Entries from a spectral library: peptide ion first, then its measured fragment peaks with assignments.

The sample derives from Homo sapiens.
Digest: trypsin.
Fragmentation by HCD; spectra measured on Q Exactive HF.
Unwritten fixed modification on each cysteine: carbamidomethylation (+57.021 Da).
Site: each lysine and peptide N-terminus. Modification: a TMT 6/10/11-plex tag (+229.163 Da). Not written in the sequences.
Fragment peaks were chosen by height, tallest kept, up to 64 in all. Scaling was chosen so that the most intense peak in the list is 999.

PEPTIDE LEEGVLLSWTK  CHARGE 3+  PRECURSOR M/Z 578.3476
110.072 <24>
115.051 <37>
120.081 <124>
132.081 <147>
136.076 <29>
159.092 <496> (Imm-W)
170.060 <38>
173.129 <15> (int(LS-CO))
173.150 <19>
176.160 <29>
187.087 <60>
188.160 <25>
199.181 <43> (int(LL-CO))
201.123 <31> (int(LS))
213.087 <18>
227.176 <21> (int(LL))
230.170 <404> (cleaved tag)
230.177 <33>
246.124 <90> (int(SW-CO))
248.181 <22>
256.108 <18> (int(SW-H2O))
264.671 <26>
274.119 <42> (int(SW))
296.197 <26>
314.687 <20>
315.259 <63> (a1)
323.692 <35> (y3-NH3++)
331.255 <15>
343.254 <156> (b1)
359.249 <17> (y1-NH3)
376.276 <520> (y1)
384.296 <24>
430.287 <18>
433.297 <40>
444.302 <37> (a2)
459.313 <37> (y2-H2O)
472.297 <186> (b2)
477.324 <737> (y2)
487.308 <40>
489.361 <18>
504.801 <20>
559.264 <16>
573.346 <58> (a3)
601.340 <225> (b3)
603.367 <31>
630.366 <38> (a4)
640.351 <25> (b4-H2O)
645.392 <16> (y3-H2O)
658.361 <952> (b4)
663.403 <201> (y3)
711.424 <19>
729.435 <459> (a5)
732.424 <51> (y4-H2O)
750.435 <278> (y4)
757.429 <999> (b5)
773.407 <17>
842.518 <67> (a6)
845.509 <22> (y5-H2O)
863.519 <44> (y5)
870.513 <404> (b6)
983.598 <34> (b7)
997.533 <23>
1052.618 <55> (b8-H2O)
1070.630 <17> (b8)
Confidence: 99%

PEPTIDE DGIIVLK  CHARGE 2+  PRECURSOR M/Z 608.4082
110.072 <234>
136.076 <37>
143.118 <67> (int(GI-CO))
155.081 <96>
171.113 <42> (int(GI))
173.150 <120>
176.160 <65>
183.149 <108>
185.165 <73> (int(IV-CO))
186.124 <70>
186.153 <102>
188.160 <71>
213.160 <36> (int(IV))
214.118 <701>
222.157 <62>
230.170 <864> (cleaved tag)
230.176 <350>
248.181 <100>
261.181 <228>
268.165 <45>
270.181 <59>
273.212 <163>
284.197 <80> (int(GII))
285.192 <101>
286.140 <52>
313.187 <160>
335.241 <62>
345.197 <349> (b1)
363.223 <99>
374.223 <115> (a2)
376.275 <659> (y1)
384.296 <490>
395.262 <57>
400.275 <46>
402.218 <618> (b2)
447.312 <65>
487.307 <609> (a3)
489.360 <464> (y2)
513.360 <56>
514.299 <40>
515.303 <999> (b3)
521.355 <455>
584.397 <90>
588.428 <393> (y3)
600.392 <178> (a4)
628.387 <947> (b4)
634.438 <62>
655.434 <37>
699.460 <97> (a5)
701.512 <341> (y4)
722.404 <41>
727.455 <561> (b5)
731.490 <70>
770.461 <66>
788.513 <94>
789.516 <143>
840.539 <172> (b6)
871.617 <203> (y6)
902.601 <51>
986.646 <79>
1043.673 <41>
1057.680 <127>
1058.682 <158>
1061.689 <290>
Confidence: 99%

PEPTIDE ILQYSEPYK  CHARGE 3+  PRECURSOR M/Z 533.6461
110.072 <239>
119.049 <73>
120.081 <154>
136.076 <999> (Imm-Y)
173.150 <97>
175.119 <36>
176.166 <28>
181.097 <34>
186.153 <67>
199.071 <124> (int(SE-H2O))
208.114 <64>
208.120 <38>
209.092 <34>
216.066 <48>
217.082 <48> (int(SE))
222.157 <40>
225.043 <46>
229.167 <33>
230.170 <858> (cleaved tag)
230.177 <182>
233.092 <45>
233.128 <169>
235.119 <28>
239.095 <56>
247.108 <33>
248.181 <94>
273.212 <39>
275.102 <30>
284.124 <43>
315.259 <233> (a1)
317.202 <42>
318.699 <84> (y3++)
319.694 <31>
342.269 <56>
343.254 <614> (b1)
375.271 <41>
376.275 <790> (y1)
384.296 <49>
385.220 <28>
418.251 <30>
428.343 <74> (a2)
455.335 <40>
456.338 <719> (b2)
461.293 <66>
473.329 <46>
473.365 <225>
482.273 <48>
523.344 <35>
529.317 <49>
538.337 <37>
539.339 <710> (y2)
556.402 <146> (a3)
583.394 <31>
584.397 <874> (b3)
635.389 <34>
636.392 <617> (y3)
690.367 <37>
693.412 <39>
719.466 <110> (a4)
747.423 <63> (y4-H2O)
747.460 <180> (b4)
816.482 <130> (b5-H2O)
834.493 <78> (b5)
935.541 <28>
Confidence: 99%

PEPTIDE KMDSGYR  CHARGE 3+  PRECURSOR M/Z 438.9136
110.072 <355>
112.087 <143> (Imm-R-NH3)
115.087 <108>
116.071 <169>
119.049 <73>
136.076 <776> (Imm-Y)
158.092 <218> (y1-NH3)
173.150 <69>
175.119 <621> (y1)
175.156 <64>
176.160 <68>
185.127 <68>
186.153 <74>
188.160 <97>
193.097 <74>
206.092 <91>
208.663 <82>
230.170 <999> (cleaved tag)
230.176 <69>
247.197 <114>
248.181 <192>
248.187 <56>
280.220 <147>
294.218 <72> (b1++)
301.244 <62>
321.156 <118> (y2-NH3)
329.238 <97>
376.276 <194>
381.259 <77>
385.252 <90>
395.204 <62> (y3)
409.263 <60>
416.750 <60>
417.251 <546> (b3++)
433.310 <52>
446.770 <95>
460.767 <177> (b4++)
465.209 <57> (y4-NH3)
473.329 <58>
475.281 <187>
482.236 <852> (y4)
489.278 <281> (b5++)
543.283 <61>
556.813 <167>
572.397 <57>
573.401 <66>
578.803 <110>
579.302 <138>
580.807 <223>
597.263 <65> (y5)
604.333 <64>
675.369 <81>
676.370 <98>
678.380 <75>
679.377 <101>
718.466 <78> (b2)
728.303 <92> (y6)
981.445 <62>
988.467 <63>
998.472 <116>
1000.469 <94>
1002.469 <52>
1004.493 <108>
1006.486 <173>
Confidence: 99%

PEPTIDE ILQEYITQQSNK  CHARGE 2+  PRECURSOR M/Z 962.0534
110.072 <15>
136.076 <35> (Imm-Y)
138.055 <17>
173.150 <36>
175.157 <22>
176.160 <30>
186.153 <33>
188.160 <67>
229.167 <21>
229.186 <15>
230.114 <23> (int(TQ))
230.170 <999> (cleaved tag)
230.176 <34>
240.098 <14> (int(QE-H2O))
242.150 <41> (int(LQ))
248.181 <35>
248.187 <11>
258.108 <24> (int(QE))
313.243 <16>
315.259 <232> (a1)
330.270 <10>
342.270 <32>
343.254 <304> (b1)
371.193 <22> (int(LQE))
376.276 <139> (y1)
421.172 <22> (int(QEY))
428.344 <28> (a2)
456.338 <168> (b2)
473.293 <21> (y2-NH3)
473.364 <29>
489.235 <12>
490.319 <60> (y2)
534.257 <16> (int(LQEY))
556.401 <32> (a3)
577.351 <132> (y3)
584.397 <159> (b3)
685.444 <64> (a4)
687.400 <11> (y4-H2O)
688.380 <28> (y4-NH3)
705.409 <82> (y4)
713.439 <240> (b4)
816.439 <30> (y5-NH3)
833.467 <48> (y5)
848.507 <74> (a5)
876.503 <173> (b5)
876.550 <10>
916.507 <12> (y6-H2O)
917.489 <11> (y6-NH3)
934.515 <95> (y6)
989.586 <63> (b6)
1047.600 <39> (y7)
1072.622 <24> (b7-H2O)
1090.634 <23> (b7)
1107.661 <12>
1200.683 <13> (b8-H2O)
1210.664 <31> (y8)
1339.704 <12> (y9)
1467.775 <11> (y10)
1580.846 <17> (y11)
1765.968 <12>
Confidence: 99%

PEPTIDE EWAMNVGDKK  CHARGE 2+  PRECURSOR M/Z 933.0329
110.072 <45>
138.055 <78>
155.126 <34>
156.123 <48>
157.133 <36>
158.130 <41>
158.136 <39>
168.066 <24>
173.150 <84>
175.156 <37>
176.160 <76>
186.153 <71>
188.160 <109>
204.087 <26>
229.167 <50>
230.170 <999> (cleaved tag)
230.176 <31>
248.181 <102>
248.188 <36>
304.364 <36>
331.218 <236> (a1)
358.209 <27>
359.213 <649> (b1)
367.270 <178>
376.276 <179> (y1)
453.295 <25>
504.370 <28>
517.297 <166> (a2)
545.292 <404> (b2)
548.324 <30>
558.382 <28>
575.408 <51>
576.407 <92>
578.417 <58>
588.335 <72> (a3)
616.329 <389> (b3)
625.372 <29> (y7++)
676.417 <25>
732.528 <34>
733.533 <589> (y2)
747.369 <150> (b4)
747.458 <42>
753.927 <29> (y9++)
754.403 <35>
833.417 <74> (a5)
848.559 <53> (y3)
853.969 <30>
861.412 <281> (b5)
905.582 <242> (y4)
924.520 <39> (prec-NH3++)
960.479 <105> (b6)
1004.652 <90> (y5)
1017.505 <34> (b7)
1101.666 <36> (y6-NH3)
1118.692 <110> (y6)
1132.528 <199> (b8)
1249.732 <132> (y7)
1320.770 <145> (y8)
1506.848 <68> (y9)
1689.909 <46>
1690.908 <68>
1692.917 <45>
1706.932 <122>
1707.932 <199>
Confidence: 99%